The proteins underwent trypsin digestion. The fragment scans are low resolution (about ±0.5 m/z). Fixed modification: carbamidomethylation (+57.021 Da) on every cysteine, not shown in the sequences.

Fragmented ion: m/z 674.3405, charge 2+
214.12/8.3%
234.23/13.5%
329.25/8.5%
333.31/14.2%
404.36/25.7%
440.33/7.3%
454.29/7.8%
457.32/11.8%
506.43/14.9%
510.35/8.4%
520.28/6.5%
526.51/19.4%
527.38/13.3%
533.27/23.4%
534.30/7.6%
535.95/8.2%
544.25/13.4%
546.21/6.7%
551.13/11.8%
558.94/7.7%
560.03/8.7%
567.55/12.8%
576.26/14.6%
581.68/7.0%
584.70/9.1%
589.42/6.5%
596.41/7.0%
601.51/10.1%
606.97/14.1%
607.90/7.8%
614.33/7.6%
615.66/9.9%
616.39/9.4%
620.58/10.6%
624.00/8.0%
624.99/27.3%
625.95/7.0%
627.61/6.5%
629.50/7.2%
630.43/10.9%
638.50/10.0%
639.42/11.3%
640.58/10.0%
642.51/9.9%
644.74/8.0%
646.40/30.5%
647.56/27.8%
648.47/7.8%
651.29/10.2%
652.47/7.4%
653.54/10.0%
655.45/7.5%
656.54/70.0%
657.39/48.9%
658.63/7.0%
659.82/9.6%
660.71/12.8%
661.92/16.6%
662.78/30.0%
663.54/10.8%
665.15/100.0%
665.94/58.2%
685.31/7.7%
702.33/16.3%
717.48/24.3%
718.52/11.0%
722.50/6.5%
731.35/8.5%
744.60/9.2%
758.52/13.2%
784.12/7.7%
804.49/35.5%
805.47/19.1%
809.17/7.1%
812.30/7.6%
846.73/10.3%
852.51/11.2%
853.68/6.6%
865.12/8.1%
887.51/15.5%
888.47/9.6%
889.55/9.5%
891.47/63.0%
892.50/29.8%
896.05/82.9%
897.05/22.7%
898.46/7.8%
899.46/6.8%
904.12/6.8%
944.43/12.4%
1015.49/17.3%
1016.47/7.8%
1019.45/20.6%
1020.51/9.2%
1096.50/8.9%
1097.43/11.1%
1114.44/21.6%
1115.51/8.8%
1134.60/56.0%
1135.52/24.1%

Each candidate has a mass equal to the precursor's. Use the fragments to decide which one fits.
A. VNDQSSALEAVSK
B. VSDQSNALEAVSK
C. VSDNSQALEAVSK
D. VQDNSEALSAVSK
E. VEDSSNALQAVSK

A, peptide VNDQSSALEAVSK. b and y ions that find a matching peak: 21 for A, 12 for B, 12 for C, 12 for D and 8 for E.

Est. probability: 99%
Assignments: {"214.12": "b2", "234.23": "y2", "329.25": "b3", "333.31": "y3", "404.36": "y4", "440.33": "b4-17", "457.32": "b4", "510.35": "y10(2+)", "533.27": "y5", "534.30": "y5 M+1", "544.25": "b5", "614.33": "b6-17", "624.99": "y12(2+)", "646.40": "y6", "665.15": "precursor-18(2+)", "685.31": "b7-17", "702.33": "b7", "717.48": "y7", "718.52": "y7 M+1", "804.49": "y8", "805.47": "y8 M+1", "891.47": "y9", "892.50": "y9 M+1", "944.43": "b9", "1015.49": "b10", "1016.47": "b10 M+1", "1019.45": "y10", "1020.51": "y10 M+1", "1096.50": "b11-18", "1134.60": "y11", "1135.52": "y11 M+1"}